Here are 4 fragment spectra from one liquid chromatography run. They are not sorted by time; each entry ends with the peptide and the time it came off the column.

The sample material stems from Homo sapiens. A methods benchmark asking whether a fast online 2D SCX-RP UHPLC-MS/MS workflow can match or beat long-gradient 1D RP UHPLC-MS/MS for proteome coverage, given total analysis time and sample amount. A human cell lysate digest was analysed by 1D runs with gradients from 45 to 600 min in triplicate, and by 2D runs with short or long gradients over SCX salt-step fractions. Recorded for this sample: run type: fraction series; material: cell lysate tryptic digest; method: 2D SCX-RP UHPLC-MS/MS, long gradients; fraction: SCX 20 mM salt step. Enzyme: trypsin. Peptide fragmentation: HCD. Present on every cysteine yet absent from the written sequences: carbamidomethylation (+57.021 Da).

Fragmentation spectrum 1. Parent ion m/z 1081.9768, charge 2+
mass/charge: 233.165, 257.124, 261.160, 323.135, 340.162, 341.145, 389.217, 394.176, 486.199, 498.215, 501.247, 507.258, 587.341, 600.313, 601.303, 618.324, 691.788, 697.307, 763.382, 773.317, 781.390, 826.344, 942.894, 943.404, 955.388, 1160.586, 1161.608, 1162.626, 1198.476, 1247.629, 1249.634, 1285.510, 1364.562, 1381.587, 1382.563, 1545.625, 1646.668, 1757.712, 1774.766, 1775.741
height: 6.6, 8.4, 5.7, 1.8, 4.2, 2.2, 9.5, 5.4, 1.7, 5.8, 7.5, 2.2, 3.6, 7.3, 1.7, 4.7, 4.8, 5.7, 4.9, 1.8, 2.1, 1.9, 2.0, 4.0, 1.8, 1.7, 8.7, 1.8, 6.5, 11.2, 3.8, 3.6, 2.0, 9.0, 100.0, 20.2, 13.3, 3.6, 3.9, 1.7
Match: FIQQTYPSGGEEQ[Deamidated]AQYCR (0.95)
Fragment ions: 233.165 (a2); 257.124 (QQ internal); 261.160 (b2); 389.217 (b3); 498.215 (y3); 600.313 (b5-H2O); 601.303 (b5-NH3); 618.324 (b5); 691.788 (y12^2+); 697.307 (y5); 763.382 (b6-H2O); 773.317 (y13^2+); 781.390 (b6); 826.344 (y6); 942.894 (y16-H2O^2+); 943.404 (y16-H2O^2+ isotope); 955.388 (y7); 1198.476 (y10); 1285.510 (y11); 1364.562 (y12-H2O); 1382.563 (y12); 1545.625 (y13); 1646.668 (y14); 1757.712 (y15-NH3)
Elution time: 68.9 minutes

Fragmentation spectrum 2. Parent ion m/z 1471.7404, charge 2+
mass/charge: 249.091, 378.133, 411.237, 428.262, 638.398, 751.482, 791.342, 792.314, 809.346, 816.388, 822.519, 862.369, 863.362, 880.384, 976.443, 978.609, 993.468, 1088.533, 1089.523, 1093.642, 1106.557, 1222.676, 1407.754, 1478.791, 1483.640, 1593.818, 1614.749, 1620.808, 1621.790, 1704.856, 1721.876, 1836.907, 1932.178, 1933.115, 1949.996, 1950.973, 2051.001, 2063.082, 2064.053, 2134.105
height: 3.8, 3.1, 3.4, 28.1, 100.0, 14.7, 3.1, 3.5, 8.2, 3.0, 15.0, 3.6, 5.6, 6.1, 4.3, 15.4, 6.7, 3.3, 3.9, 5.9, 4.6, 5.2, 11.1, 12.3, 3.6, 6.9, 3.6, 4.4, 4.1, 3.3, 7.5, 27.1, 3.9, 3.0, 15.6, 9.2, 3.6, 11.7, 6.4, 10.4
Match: M[Oxidation]TEFGNLALIDQDAGQEDGVAIPLPGVR (0.99)
Fragment ions: 249.091 (b2); 378.133 (b3); 411.237 (y4-NH3); 428.262 (y4); 638.398 (y6); 751.482 (y7); 791.342 (b7-H2O); 792.314 (b7-NH3); 809.346 (b7); 816.388 (b8-CH4SO); 822.519 (y8); 862.369 (b8-H2O); 863.362 (b8-NH3); 880.384 (b8); 976.443 (b9-NH3); 978.609 (y10); 993.468 (b9); 1088.533 (b10-H2O); 1089.523 (b10-NH3); 1093.642 (y11); 1106.557 (b10); 1222.676 (y12); 1407.754 (y14); 1478.791 (y15); 1593.818 (y16); 1704.856 (y17-NH3); 1721.876 (y17); 1836.907 (y18); 1949.996 (y19); 2063.082 (y20); 2134.105 (y21)
Elution time: 148.1 minutes

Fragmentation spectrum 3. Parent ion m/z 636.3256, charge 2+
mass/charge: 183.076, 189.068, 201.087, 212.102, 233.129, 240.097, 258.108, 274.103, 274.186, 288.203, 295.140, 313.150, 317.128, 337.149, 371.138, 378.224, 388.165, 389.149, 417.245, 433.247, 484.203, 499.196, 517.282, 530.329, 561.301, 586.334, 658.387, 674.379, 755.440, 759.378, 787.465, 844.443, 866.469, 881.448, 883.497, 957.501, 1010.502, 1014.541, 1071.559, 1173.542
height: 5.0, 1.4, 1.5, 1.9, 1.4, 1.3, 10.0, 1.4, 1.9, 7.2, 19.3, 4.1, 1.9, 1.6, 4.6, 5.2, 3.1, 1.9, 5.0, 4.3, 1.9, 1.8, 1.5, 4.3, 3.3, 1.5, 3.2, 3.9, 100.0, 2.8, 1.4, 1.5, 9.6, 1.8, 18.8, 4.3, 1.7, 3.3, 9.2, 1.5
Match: EAGMQPQLQ[Deamidated]IR (0.99)
Fragment ions: 183.076 (b2-H2O); 189.068 (GM internal); 201.087 (b2); 240.097 (b3-H2O); 258.108 (b3); 288.203 (y2); 317.128 (GMQ internal); 371.138 (b4-H2O); 378.224 (y6^2+); 388.165 (AGMQ internal); 389.149 (b4); 417.245 (y3); 499.196 (b5-H2O); 530.329 (y4); 658.387 (y5); 755.440 (y6); 866.469 (y7-NH3); 883.497 (y7); 1014.541 (y8); 1071.559 (y9)
Elution time: 72.8 minutes

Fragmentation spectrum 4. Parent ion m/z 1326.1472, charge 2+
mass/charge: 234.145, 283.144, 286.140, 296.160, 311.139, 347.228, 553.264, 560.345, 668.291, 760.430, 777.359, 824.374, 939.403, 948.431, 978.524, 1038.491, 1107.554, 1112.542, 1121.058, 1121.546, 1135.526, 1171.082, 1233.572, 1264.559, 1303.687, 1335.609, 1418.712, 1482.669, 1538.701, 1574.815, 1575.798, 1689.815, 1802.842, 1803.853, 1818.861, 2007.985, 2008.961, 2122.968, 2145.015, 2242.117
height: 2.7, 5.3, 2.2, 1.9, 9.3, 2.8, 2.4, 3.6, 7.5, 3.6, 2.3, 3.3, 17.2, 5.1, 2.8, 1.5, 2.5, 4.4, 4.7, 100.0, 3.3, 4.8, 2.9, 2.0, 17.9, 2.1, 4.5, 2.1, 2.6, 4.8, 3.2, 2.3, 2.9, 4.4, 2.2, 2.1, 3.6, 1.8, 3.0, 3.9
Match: FYVPPTQEDGVDPVEAFAQ[Deamidated]NVLSK (0.90) / FYVPPTQEDGVDPVEAFAQN[Deamidated]VLSK (0.10)
Fragment ions (top candidate): 234.145 (y2); 283.144 (a2); 296.160 (PPT internal); 311.139 (b2); 347.228 (y3); 553.264 (PPTQE internal); 560.345 (y5); 668.291 (PPTQED internal); 760.430 (y7); 978.524 (y9); 1107.554 (y10); 1112.542 (y21-H2O^2+); 1121.546 (y21^2+); 1171.082 (y22^2+); 1233.572 (b11); 1303.687 (y12); 1418.712 (y13); 1574.815 (y15); 1689.815 (y16); 1818.861 (y17); 2145.015 (y20); 2242.117 (y21)
Elution time: 164.3 minutes